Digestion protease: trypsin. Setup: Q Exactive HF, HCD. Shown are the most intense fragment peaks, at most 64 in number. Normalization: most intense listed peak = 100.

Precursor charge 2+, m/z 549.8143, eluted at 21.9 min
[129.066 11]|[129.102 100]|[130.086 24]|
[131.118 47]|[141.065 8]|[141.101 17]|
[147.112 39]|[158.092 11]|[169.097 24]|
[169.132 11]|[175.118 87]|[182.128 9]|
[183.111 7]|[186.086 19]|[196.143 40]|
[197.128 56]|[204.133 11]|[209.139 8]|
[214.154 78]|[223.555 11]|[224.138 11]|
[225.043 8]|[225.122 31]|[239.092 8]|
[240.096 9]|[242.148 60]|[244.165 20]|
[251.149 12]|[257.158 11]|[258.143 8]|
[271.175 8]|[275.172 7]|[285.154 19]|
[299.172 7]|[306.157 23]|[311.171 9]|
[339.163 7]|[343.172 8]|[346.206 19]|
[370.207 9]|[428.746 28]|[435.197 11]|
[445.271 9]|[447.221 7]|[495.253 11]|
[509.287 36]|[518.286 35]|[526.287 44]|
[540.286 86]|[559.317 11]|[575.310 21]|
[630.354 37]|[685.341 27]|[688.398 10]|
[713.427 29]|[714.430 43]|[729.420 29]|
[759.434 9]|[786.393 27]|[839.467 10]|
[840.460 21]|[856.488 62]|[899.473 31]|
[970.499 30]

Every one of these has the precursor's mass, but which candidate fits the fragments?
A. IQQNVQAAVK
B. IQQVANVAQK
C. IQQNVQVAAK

B, sequence IQQVANVAQK.

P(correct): 0.99
Fragment ions:
129.10  y1-H2O
130.09  y1-NH3
147.11  y1
214.15  a2
224.14  b2-H2O
225.12  b2-NH3
242.15  b2
257.16  y2-H2O
258.14  y2-NH3
275.17  y2
285.15  internal VAN
299.17  internal QVA
346.21  y3
370.21  b3
445.27  y4
559.32  y5
630.35  y6
729.42  y7
840.46  y8-NH3
Apparently also in the isolation window: QLPAIKNEGK (2+, m/z 549.32): y2 204.13, y5 575.31, y6 688.40, y7 759.43, y8 856.49